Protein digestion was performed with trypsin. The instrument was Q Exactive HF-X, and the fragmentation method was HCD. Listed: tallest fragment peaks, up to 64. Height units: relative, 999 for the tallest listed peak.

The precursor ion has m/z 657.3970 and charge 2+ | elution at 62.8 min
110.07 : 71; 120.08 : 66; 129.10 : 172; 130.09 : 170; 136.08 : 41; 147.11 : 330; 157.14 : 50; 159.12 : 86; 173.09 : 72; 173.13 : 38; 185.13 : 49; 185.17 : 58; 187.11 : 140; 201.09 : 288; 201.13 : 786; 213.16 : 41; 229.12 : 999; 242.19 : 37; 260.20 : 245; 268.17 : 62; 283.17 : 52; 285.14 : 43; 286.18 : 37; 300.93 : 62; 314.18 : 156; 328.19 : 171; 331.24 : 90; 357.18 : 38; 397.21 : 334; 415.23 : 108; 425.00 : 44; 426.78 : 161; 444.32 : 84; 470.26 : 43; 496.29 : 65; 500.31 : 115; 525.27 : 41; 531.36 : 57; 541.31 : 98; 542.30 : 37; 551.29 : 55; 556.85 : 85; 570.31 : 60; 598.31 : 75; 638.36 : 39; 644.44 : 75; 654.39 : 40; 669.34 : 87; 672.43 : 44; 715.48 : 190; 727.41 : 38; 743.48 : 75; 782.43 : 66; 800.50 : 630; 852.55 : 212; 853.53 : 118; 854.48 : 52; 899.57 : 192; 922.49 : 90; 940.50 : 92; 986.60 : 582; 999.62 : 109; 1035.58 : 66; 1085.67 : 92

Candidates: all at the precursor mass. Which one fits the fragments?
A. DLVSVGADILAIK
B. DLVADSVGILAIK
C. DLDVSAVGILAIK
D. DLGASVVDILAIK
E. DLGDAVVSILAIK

A.

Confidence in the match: 99%
Matched peaks: b2 229.12, a2 201.13, y8 800.50, y10 986.60, b4-H2O 397.21, y1 147.11, y2 260.20, y9 899.57, y1-H2O 129.10, b3 328.19, y1-NH3 130.09, internal VS 187.11, b4 415.23, y11 1085.67, y3 331.24, internal VS-CO 159.12, y4 444.32, y7 743.48, b5-H2O 496.29, internal VSV-H2O 268.17, internal LV-CO 185.17, internal LA-CO 157.14, internal LA 185.13, y6 672.43, internal LV 213.16, internal GADI 357.18, y2-H2O 242.19, internal VSV 286.18